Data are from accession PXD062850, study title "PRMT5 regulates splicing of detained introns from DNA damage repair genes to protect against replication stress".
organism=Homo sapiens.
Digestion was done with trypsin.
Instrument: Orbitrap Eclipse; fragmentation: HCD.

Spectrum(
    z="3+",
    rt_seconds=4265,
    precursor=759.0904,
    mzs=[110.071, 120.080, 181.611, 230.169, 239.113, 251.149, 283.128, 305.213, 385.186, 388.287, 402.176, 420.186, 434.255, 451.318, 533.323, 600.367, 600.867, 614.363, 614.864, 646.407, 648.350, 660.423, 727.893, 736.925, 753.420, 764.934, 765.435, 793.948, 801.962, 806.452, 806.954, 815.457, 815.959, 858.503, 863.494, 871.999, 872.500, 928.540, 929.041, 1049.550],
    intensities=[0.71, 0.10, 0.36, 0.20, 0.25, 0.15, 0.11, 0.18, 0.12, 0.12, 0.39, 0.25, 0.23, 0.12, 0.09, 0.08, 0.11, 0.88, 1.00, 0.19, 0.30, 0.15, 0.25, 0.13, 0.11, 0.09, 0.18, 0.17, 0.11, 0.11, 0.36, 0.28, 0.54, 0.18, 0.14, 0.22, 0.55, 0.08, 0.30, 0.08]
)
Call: (tmtpro)-EVDFK(tmtpro)PFGTLLHTY
ID confidence: 99%
Modifications: a TMTpro tag on the N-terminus and a TMTpro tag on K5
Calculated mass: 2274.2546 Da
Precursor mass error: -2.3 ppm
Share of listed intensity explained: 62%
Protein's organism: Homo sapiens
Termini: one end was not made by the enzyme
Annotated peaks:
ion	m/z
H immonium	110.071
F immonium	120.080
int HT	239.113
int LH	251.149
y2	283.128
cleaved tag	305.213
y3-H2O	402.176
y3	420.186
b1	434.255
b2	533.323
b5²⁺	614.363
b5²⁺+i	614.864
b3	648.350
parent-NH3³⁺	753.420
b8²⁺	764.934
b9-H2O²⁺	806.452
b9²⁺	815.457
b9²⁺+i	815.959
b10-NH3²⁺	863.494
b10²⁺	871.999
b11²⁺	928.540